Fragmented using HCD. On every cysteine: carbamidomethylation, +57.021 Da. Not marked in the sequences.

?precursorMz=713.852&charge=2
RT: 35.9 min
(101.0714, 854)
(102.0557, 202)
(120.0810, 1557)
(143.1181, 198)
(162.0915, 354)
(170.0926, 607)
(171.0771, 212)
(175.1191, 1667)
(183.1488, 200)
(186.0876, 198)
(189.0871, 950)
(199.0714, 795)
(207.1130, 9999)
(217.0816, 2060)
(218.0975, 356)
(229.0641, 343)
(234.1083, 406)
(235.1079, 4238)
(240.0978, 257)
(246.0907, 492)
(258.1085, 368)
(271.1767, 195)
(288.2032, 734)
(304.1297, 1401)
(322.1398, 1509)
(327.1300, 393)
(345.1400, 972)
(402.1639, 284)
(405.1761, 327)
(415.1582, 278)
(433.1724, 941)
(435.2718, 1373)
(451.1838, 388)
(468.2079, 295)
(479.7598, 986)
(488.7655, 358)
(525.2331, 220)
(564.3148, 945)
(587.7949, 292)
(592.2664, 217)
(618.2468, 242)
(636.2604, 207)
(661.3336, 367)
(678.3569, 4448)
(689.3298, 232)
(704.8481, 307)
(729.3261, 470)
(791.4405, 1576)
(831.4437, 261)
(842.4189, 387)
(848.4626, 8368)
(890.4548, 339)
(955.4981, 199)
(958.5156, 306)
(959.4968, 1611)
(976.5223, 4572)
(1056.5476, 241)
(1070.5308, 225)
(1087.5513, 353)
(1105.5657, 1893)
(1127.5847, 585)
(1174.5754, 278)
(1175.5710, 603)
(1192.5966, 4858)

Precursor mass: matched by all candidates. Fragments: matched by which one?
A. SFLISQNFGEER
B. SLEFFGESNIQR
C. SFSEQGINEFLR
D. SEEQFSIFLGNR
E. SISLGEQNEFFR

The answer is C, SFSEQGINEFLR.

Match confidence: confident, 99%
What each peak is:
175.1191  y1
288.2032  y2
435.2718  y3
564.3148  y4
678.3569  y5
791.4405  y6
848.4626  y7
976.5223  y8
488.7655  y8++
1105.5657  y9
1192.5966  y10
235.1079  b2
322.1398  b3
451.1838  b4
636.2604  b6
271.1767  y2-NH3
661.3336  y5-NH3
831.4437  y7-NH3
958.5156  y8-H2O
959.4968  y8-NH3
479.7598  y8-H2O++
1087.5513  y9-H2O
1174.5754  y10-H2O
1175.5710  y10-NH3
587.7949  y10-H2O++
304.1297  b3-H2O
433.1724  b4-H2O
618.2468  b6-H2O
207.1130  a2
704.8481  prec-H2O++
186.0876  internal QG
189.0871  internal SE-CO
199.0714  internal SE-H2O
217.0816  internal SE
240.0978  internal EQ-H2O
258.1085  internal EQ
327.1300  internal SEQ-H2O
345.1400  internal SEQ
402.1639  internal SEQG
101.0714  Imm-Q
102.0557  Imm-E
120.0810  Imm-F
Another precursor seems to contribute: NMDPLNDNVATLLHQSSDR (3+), giving b2 246.0907, y5 592.2664, y6 729.3261, y8 955.4981, y9 1056.5476, y10 1127.5847